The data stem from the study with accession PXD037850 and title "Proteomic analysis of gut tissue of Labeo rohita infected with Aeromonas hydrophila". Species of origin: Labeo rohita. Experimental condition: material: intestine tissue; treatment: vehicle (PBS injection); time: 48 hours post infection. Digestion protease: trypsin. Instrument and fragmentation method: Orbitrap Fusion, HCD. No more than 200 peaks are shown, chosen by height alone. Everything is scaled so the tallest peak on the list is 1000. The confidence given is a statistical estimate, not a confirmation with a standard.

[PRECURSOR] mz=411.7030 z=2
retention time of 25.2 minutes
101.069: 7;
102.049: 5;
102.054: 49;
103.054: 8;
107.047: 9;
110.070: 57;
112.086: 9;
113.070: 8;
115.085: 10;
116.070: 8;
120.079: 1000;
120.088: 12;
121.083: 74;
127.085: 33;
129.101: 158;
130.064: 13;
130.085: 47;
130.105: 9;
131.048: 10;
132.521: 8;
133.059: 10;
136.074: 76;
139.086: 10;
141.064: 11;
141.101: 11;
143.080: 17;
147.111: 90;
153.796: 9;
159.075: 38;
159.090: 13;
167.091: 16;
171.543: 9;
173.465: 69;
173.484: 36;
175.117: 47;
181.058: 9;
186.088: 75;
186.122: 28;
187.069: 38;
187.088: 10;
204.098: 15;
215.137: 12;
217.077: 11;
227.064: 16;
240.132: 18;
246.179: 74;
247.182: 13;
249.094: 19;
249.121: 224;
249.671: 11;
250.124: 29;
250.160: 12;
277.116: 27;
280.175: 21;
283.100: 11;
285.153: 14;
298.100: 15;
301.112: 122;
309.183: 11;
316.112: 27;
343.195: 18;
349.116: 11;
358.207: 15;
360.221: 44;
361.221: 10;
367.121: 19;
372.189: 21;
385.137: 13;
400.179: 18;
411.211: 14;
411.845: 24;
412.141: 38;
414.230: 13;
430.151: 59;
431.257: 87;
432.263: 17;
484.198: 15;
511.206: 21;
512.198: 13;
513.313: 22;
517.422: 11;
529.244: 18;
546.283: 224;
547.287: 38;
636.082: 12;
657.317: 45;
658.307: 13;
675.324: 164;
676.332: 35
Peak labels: y1 +K (147.111); y2 +V (246.179); y3 +N (360.221); y4 +A (431.257); y5 +D (546.283); y6 +E (675.324); b2 +FE (277.116); y1-H2O (129.101); y1-NH3 (130.085); y3-NH3 (343.195); y4-NH3 (414.230); y6-H2O (657.317); a2 (249.121); internal-DA-CO (159.075); internal-DA (187.069); internal-ANV (285.153); internal-EDA-H2O (298.100); internal-DAN (301.112); internal-EDA (316.112); internal-DANV (400.179); internal-EDAN (430.151); Imm-E (102.054); Imm-F (120.079); Imm-F+i (121.083); y1-H2O+i (130.105); y2+i (247.182); a2+i (250.124); y3+i (361.221); y4+i (432.263); y5+i (547.287); y6+i (676.332)
Call: FEDANVK [confident]
Modified residues: none
Elemental formula: C36H55N9O13
Calculated mass: 821.3919 Da
Explained intensity: 72%
Bond coverage: 6 of 6
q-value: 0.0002
Observed mass: 821.391 Da